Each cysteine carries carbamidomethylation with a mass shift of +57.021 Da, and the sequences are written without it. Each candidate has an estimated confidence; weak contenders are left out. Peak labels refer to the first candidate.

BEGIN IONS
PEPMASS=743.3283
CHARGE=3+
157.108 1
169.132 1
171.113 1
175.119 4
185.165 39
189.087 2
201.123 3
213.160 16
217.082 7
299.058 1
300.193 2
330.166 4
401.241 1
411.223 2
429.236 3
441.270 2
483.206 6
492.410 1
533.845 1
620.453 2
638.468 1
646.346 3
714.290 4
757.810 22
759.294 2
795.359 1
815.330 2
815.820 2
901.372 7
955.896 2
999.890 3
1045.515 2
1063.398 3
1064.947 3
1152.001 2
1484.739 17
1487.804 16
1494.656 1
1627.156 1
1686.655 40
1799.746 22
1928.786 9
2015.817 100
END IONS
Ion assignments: 175.12 [y(1) +R] | 483.21 [y(7)++] | 714.29 [y(11)++] | 757.81 [y(12)++ +S] | 815.33 [y(13)++ +D] | 1686.66 [y(14) +G] | 1799.75 [y(15) +L] | 1928.79 [y(16) +E] | 2015.82 [y(17) +S] | 1064.95 [y(18)++ +I] | 213.16 [b(2) +VI] | 300.19 [b(3) +S] | 429.24 [b(4) +E] | 157.11 [y(1)-H2O] | 1063.40 [y(8)-NH3] | 955.90 [y(16)-H2O++] | 999.89 [y(17)-NH3++] | 411.22 [b(4)-H2O] | 185.17 [a(2)] | 401.24 [a(4)] | 171.11 [int(LG)] | 189.09 [int(SE-CO)] | 201.12 [int(IS)] | 217.08 [int(SE)] | 330.17 [int(ISE)]
Suggested sequence: VISELGDSAFEDQCGRCER - 99%
Mods: only the fixed ones; Formula: C89H142N28O35S2; Monoisotopic mass: 2226.9634 Da; Observed mass: 2226.963 Da; Order taken from the database: A9-D12, Q13-E18

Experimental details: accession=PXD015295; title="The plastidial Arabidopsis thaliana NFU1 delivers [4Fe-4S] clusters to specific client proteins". Source species: Arabidopsis thaliana. The study examines which chloroplast iron-sulfur proteins receive [4Fe-4S] clusters from the Arabidopsis transfer protein NFU1. Experimental condition: material: seedlings; time: 14 days; extract: anti-GFP co-immunoprecipitate. Protease for the digest: trypsin. For these measurements the instrument was Q Exactive. These are deconvoluted peaks, so an ion of higher charge, the precursor included, can appear at its 1+ m/z.